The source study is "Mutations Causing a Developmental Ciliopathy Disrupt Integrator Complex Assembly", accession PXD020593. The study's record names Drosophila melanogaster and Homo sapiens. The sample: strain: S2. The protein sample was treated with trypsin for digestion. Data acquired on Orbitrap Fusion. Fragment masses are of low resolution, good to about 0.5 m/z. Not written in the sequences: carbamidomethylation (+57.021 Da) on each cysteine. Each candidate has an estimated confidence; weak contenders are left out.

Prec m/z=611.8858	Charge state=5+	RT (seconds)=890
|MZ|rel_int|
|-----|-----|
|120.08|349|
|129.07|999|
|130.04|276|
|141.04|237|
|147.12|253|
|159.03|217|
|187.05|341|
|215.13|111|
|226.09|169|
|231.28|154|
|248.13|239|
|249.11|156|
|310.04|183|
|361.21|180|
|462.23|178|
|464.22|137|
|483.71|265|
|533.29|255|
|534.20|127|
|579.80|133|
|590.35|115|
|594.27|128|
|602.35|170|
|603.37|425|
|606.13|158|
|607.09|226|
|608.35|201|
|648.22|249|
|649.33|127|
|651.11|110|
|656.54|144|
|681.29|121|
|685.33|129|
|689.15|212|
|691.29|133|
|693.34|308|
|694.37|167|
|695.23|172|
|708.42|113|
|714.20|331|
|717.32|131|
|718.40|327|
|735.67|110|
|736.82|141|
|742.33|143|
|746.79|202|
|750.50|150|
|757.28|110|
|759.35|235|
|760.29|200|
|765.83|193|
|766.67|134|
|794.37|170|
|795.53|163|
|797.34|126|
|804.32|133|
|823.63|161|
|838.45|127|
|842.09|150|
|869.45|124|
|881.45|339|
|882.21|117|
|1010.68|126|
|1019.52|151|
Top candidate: ADVKEEDEGDNHEDEKPQASALDATLTK
Estimated probability: 0.99
Runners-up: none in contention
Modified residues: none
Elemental formula: C125H199N35O54
Calculated mass: 3054.3902 Da
Precursor error: +0.8 ppm
Matched intensity: 34%
Measured neutral mass: 3054.393 Da
Fragment matches:
mz,ion
129.07,y1-H2O
147.12,y1
159.03,a2
187.05,b2
248.13,y2
361.21,y3
462.23,y4
533.29,y5
648.22,y6
649.33,y6 iso1
714.20,y20^3
736.82,y14^2
759.35,a7
794.37,y15^2
881.45,y24^3